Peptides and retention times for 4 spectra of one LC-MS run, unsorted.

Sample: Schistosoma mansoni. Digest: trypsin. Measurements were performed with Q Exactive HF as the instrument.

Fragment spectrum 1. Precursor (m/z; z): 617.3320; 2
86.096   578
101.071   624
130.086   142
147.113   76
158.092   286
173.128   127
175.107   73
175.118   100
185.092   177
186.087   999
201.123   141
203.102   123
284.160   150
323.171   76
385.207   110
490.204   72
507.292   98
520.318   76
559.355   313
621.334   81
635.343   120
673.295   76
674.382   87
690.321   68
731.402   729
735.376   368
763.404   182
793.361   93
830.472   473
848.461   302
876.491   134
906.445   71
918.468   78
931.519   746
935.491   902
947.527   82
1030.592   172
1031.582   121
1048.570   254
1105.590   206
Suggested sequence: [+57.0215]-AGISLNNNFVK
Certainty: high
Fragment assignments: imm. L/I 86.096; a1 101.071; y1-NH3 130.086; y1 147.113; a2 158.092; int IS-CO 173.128; b2 186.087; int IS 201.123; int NNNF 490.204; y4 507.292; y5 621.334; y6 735.376; y7 848.461; y8-NH3 918.468; y8 935.491; y9 1048.570; y10 1105.590
Eluted at 46.7 min

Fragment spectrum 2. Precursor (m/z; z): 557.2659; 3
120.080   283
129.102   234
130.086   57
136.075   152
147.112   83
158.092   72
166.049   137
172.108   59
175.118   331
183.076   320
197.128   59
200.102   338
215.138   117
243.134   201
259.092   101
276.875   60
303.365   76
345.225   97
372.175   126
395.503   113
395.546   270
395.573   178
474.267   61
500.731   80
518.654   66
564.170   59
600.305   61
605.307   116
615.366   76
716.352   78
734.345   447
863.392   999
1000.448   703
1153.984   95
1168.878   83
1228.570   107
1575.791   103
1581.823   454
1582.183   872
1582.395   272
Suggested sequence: AQLEEVHEQ[+0.9840]MEGLR
Certainty: very high
Fragment assignments: y1-NH3 158.092; a2 172.108; y1 175.118; b2-NH3 183.076; b2 200.102; int LE-CO 215.138; int LE 243.134; int EE 259.092; y3 345.225; int LEE 372.175; y4 474.267; y8²⁺ 500.731; y5 605.307; y6 734.345; y7 863.392; y8 1000.448; y10 1228.570
Eluted at 45.8 min

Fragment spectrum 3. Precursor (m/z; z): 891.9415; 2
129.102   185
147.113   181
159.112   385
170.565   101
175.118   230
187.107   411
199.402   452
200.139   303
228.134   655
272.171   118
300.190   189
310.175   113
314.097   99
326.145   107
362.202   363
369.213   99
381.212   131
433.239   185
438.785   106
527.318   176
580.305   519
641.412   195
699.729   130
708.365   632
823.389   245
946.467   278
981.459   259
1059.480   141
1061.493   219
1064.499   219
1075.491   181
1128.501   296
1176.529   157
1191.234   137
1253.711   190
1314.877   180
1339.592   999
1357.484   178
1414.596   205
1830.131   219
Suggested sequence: SVINLQM[+15.9949]GTN[+0.9840]QFASQK
Certainty: high
Fragment assignments: y1-H2O 129.102; y1 147.113; a2 159.112; b2 187.107; b3 300.190; y3 362.202; y4 433.239; b5 527.318; y5 580.305; y6 708.365; y7 823.389; y9 981.459; y10-CH4SO 1064.499; b10 1075.491; y10 1128.501
Eluted at 47.7 min

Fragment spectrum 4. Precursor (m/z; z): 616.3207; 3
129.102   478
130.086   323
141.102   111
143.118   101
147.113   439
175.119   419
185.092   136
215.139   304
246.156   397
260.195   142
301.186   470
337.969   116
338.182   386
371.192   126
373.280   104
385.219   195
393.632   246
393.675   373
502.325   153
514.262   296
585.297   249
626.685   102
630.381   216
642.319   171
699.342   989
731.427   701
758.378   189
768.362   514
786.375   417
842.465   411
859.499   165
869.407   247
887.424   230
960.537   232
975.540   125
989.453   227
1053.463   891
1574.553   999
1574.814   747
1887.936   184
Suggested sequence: RLDEAGGSTTQTQELLK
Certainty: very high
Fragment assignments: y1-H2O 129.102; y1-NH3 130.086; y1 147.113; y2 260.195; int QEL 371.192; y3 373.280; b3 385.219; y4 502.325; b4 514.262; b5 585.297; y5 630.381; b6 642.319; b7 699.342; y6 731.427; a8 758.378; b8-H2O 768.362; b8 786.375; y7-NH3 842.465; y7 859.499; b9-H2O 869.407; b9 887.424; y8 960.537
Eluted at 37.4 min